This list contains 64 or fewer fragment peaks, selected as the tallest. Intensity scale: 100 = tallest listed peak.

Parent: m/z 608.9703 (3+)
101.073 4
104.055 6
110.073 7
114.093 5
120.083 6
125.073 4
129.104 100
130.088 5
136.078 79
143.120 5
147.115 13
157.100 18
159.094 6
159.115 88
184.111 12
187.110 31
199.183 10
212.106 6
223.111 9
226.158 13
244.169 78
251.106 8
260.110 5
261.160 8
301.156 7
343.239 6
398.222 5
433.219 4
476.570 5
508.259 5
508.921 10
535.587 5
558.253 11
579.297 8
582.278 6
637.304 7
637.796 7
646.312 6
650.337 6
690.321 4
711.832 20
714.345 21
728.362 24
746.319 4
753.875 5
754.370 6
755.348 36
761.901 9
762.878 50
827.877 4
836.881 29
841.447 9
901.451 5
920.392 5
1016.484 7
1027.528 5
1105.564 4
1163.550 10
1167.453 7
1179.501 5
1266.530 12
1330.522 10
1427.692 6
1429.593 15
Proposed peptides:
1. SVNPPDSTWLGIC(cam)HNK - confident
Error: +14.6 ppm
Intensity explained: 45%
Precursor neutral mass: 1823.889 Da
Matched peaks:
ion	m/z
immonium H	110.073
y1-H2O	129.104
y1-NH3	130.088
y1	147.115
immonium W	159.094
a2	159.115
b2	187.110
y2	261.160
b3	301.156
y3	398.222
y13+++	508.921
y4	558.253
y12++	714.345
y6	728.362
y13-H2O++	753.875
y13-NH3++	754.370
y13++	762.878
y7	841.447
y8	1027.528
y12	1427.692

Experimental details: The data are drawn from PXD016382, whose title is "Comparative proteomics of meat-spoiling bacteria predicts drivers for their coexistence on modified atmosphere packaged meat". Experimental condition: material: bacterial cells; medium: meat simulation medium; time: exponential growth phase. Proteins were subjected to digestion with trypsin. Acquisition details: instrument Q Exactive HF-X, fragmentation HCD.